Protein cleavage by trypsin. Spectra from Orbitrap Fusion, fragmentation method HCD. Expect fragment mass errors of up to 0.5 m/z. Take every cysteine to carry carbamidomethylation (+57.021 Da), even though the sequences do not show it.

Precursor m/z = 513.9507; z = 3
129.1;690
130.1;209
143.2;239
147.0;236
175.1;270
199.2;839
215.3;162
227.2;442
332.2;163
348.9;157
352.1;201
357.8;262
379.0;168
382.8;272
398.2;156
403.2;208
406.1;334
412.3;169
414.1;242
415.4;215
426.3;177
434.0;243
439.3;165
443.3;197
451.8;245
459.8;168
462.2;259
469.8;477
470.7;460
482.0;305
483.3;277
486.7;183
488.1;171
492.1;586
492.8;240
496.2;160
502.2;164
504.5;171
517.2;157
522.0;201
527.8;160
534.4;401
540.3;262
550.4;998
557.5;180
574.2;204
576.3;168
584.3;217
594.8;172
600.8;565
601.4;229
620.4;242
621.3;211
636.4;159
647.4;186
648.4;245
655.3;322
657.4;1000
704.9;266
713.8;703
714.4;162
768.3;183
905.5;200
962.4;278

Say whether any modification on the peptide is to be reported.
Negative.

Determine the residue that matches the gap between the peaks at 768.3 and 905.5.
It works out to 137.2, which fits histidine (H) (residue mass 137.1).

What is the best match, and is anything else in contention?
1. ILLTHGHIDHAGGAK - 99%

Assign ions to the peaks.
y1 at 147.0, y4 at 332.2, y5 at 403.2, y6 at 540.3, y7 at 655.3, y8 at 768.3, y9 at 905.5, y10 at 962.4, y10 2+ at 482.0, y11 2+ at 550.4, y12 2+ at 600.8, y13 2+ at 657.4, y14 2+ at 713.8, b2 at 227.2, b8 2+ at 443.3, y1-H2O at 129.1, b9-H2O 2+ at 492.1, a2 at 199.2